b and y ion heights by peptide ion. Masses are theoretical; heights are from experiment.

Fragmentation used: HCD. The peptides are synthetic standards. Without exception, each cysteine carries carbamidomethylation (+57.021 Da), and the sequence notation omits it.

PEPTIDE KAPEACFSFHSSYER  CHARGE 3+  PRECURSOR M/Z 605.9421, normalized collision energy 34
175.119 , 0.575 y1
200.139 , 0.182 b2
389.678 , 0.151 y6²⁺
463.212 , 0.273 y7²⁺
497.272 , 0.061 b5
554.257 , 0.273 y4
580.262 , 0.091 y9²⁺
588.269 , 0.151 b10²⁺
641.289 , 1.000 y5
657.302 , 0.061 b6
660.277 , 0.242 y10²⁺
675.301 , 0.061 b12²⁺
695.796 , 0.515 y11²⁺
760.317 , 0.333 y12²⁺
778.348 , 0.636 y6
808.844 , 0.575 y13²⁺
821.354 , 0.091 b14²⁺
844.362 , 0.151 y14²⁺
891.403 , 0.091 b8
925.416 , 0.273 y7
1012.448 , 0.515 y8
1159.517 , 0.364 y9
1319.547 , 0.212 y10
1390.584 , 0.212 y11
1519.627 , 0.091 y12

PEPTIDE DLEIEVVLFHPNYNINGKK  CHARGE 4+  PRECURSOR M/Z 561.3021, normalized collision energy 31
147.113 , 0.110 y1
229.118 , 0.950 b2
275.208 , 0.030 y2
332.229 , 0.060 y3
358.161 , 0.420 b3
446.272 , 0.160 y4
471.245 , 0.080 b4
482.261 , 0.040 y12³⁺
515.284 , 0.070 y13³⁺
524.283 , 0.170 y9²⁺
559.356 , 0.060 y5
592.812 , 0.370 y10²⁺
600.288 , 0.060 b5
666.346 , 0.330 y11²⁺
673.399 , 0.050 y6
699.356 , 0.040 b6
722.888 , 0.880 y12²⁺
772.423 , 1.000 y13²⁺
821.957 , 0.600 y14²⁺
836.462 , 0.040 y7
886.478 , 0.440 y15²⁺
943.020 , 0.010 y16²⁺
950.505 , 0.060 y8
1047.558 , 0.760 y9
1048.544 , 0.430 b18²⁺
1184.617 , 0.090 y10
1331.686 , 0.020 y11

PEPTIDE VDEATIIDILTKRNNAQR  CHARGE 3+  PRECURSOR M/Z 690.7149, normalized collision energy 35
175.119 , 0.260 y1
215.103 , 0.870 b2
303.178 , 0.020 y2
344.145 , 0.360 b3
374.215 , 0.030 y3
379.704 , 0.010 y6²⁺
415.182 , 0.070 b4
443.752 , 0.030 y7²⁺
488.258 , 0.030 y4
494.276 , 0.060 y8²⁺
516.230 , 0.040 b5
550.818 , 0.090 y9²⁺
602.300 , 0.060 y5
607.360 , 1.000 y10²⁺
656.872 , 0.030 b12²⁺
664.873 , 0.450 y11²⁺
721.415 , 0.930 y12²⁺
758.402 , 0.010 y6
777.957 , 0.620 y13²⁺
828.481 , 0.910 y14²⁺
864.000 , 0.550 y15²⁺
928.521 , 0.490 y16²⁺
970.509 , 0.060 b9
986.035 , 0.490 y17²⁺
1083.593 , 0.040 b10
1312.736 , 0.020 b12

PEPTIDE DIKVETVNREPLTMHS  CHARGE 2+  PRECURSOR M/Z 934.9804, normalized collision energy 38
106.050 , 0.060 y1
229.118 , 0.150 b2
243.109 , 1.000 y2
357.213 , 0.090 b3
374.149 , 0.220 y3
456.282 , 0.360 b4
475.197 , 0.090 y4
685.334 , 0.150 y6
1084.520 , 0.110 y9
1184.627 , 0.090 b10
1284.636 , 0.150 y11
1413.679 , 0.190 y12
1512.748 , 0.070 y13

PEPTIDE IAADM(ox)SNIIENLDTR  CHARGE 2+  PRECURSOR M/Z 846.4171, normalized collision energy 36
175.119 , 0.110 y1
185.128 , 0.320 b2
256.166 , 0.040 b3
276.167 , 1.000 y2
371.193 , 0.070 b4
391.194 , 0.100 y3
504.278 , 0.060 y4
518.228 , 0.010 b5
618.321 , 0.280 y5
719.303 , 0.060 b7
747.363 , 0.420 y6
832.387 , 0.020 b8
860.447 , 0.690 y7
973.531 , 0.210 y8
1087.574 , 0.210 y9
1174.606 , 0.300 y10
1321.642 , 0.020 y11
1436.669 , 0.020 y12

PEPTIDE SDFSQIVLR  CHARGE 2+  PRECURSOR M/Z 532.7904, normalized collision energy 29
175.119 , 0.250 y1
203.066 , 0.280 b2
288.203 , 0.190 y2
350.135 , 0.110 b3
387.271 , 0.360 y3
431.761 , 0.070 y7²⁺
437.167 , 0.030 b4
500.355 , 0.540 y4
565.225 , 0.020 b5
628.414 , 0.540 y5
715.446 , 1.000 y6
862.515 , 0.470 y7

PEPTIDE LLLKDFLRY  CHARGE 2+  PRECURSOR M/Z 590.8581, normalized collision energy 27
182.081 , 0.080 y1
227.175 , 0.700 b2
338.182 , 0.050 y2
340.259 , 0.110 b3
421.232 , 0.210 y6²⁺
451.266 , 0.050 y3
468.354 , 0.030 b4
477.774 , 1.000 y7²⁺
500.321 , 0.210 b8²⁺
534.316 , 0.490 y8²⁺
583.381 , 0.110 b5
598.335 , 0.260 y4
713.362 , 0.770 y5
730.450 , 0.020 b6
841.457 , 0.670 y6
843.534 , 0.020 b7
954.541 , 0.680 y7
1067.625 , 0.050 y8

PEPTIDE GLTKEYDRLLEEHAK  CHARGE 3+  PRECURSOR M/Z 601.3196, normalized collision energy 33
147.113 , 0.453 y1
171.113 , 0.344 b2
218.150 , 0.453 y2
272.160 , 0.094 b3
307.151 , 0.078 y5²⁺
355.209 , 0.203 y3
482.248 , 0.031 b8²⁺
484.251 , 0.125 y4
498.285 , 0.188 y8²⁺
538.790 , 0.016 b9²⁺
555.799 , 0.031 y9²⁺
613.294 , 0.078 y5
637.330 , 0.328 y10²⁺
659.854 , 0.094 b11²⁺
701.852 , 1.000 y11²⁺
724.375 , 0.250 b12²⁺
726.378 , 0.062 y6
765.899 , 0.562 y12²⁺
792.904 , 0.141 b13²⁺
816.423 , 0.828 y13²⁺
828.423 , 0.094 b14²⁺
839.462 , 0.047 y7
995.563 , 0.031 y8
1318.700 , 0.031 b11
1402.696 , 0.016 y11
1447.743 , 0.078 b12

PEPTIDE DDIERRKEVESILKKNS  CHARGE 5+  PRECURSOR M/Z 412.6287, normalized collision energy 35
106.050 , 0.830 y1
197.127 , 0.080 y5³⁺
220.093 , 0.120 y2
231.061 , 0.200 b2
238.645 , 0.070 y4²⁺
295.187 , 0.560 y5²⁺
348.188 , 0.780 y3
351.729 , 0.200 y6²⁺
395.245 , 0.520 y7²⁺
424.218 , 0.090 b10³⁺
453.228 , 0.080 b11³⁺
457.246 , 0.060 b7²⁺
459.766 , 0.160 y8²⁺
476.283 , 1.000 y4
509.301 , 0.090 y9²⁺
529.649 , 0.040 y13³⁺
589.367 , 0.570 y5
614.014 , 0.080 b15³⁺
635.823 , 0.090 b10²⁺
679.339 , 0.180 b11²⁺
735.881 , 0.050 b12²⁺
856.471 , 0.030 b14²⁺

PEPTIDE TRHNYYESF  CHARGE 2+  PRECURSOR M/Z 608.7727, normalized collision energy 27
166.086 , 0.360 y1
253.118 , 0.610 y2
255.133 , 0.040 b4²⁺
258.156 , 0.070 b2
336.664 , 0.370 b5²⁺
382.161 , 0.050 y3
395.215 , 0.090 b3
418.196 , 0.270 b6²⁺
482.717 , 1.000 b7²⁺
509.258 , 0.190 b4
526.233 , 0.650 b8²⁺
545.224 , 0.050 y4
672.321 , 0.620 b5
708.288 , 0.020 y5
835.385 , 0.460 b6
959.389 , 0.050 y7
964.427 , 0.710 b7
1051.459 , 0.140 b8

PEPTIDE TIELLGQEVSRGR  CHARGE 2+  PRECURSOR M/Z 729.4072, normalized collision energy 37
175.119 , 0.308 y1
215.139 , 0.961 b2
232.140 , 0.154 y2
344.182 , 1.000 b3
444.736 , 0.077 y8²⁺
457.266 , 0.231 b4
475.274 , 0.038 y4
501.278 , 0.154 y9²⁺
557.820 , 0.423 y10²⁺
574.342 , 0.154 y5
613.841 , 0.038 b11²⁺
622.341 , 0.192 y11²⁺
678.883 , 0.115 y12²⁺
703.385 , 0.077 y6
888.465 , 0.308 y8
1001.549 , 0.154 y9
1114.633 , 0.077 y10
1243.675 , 0.115 y11
1283.695 , 0.038 b12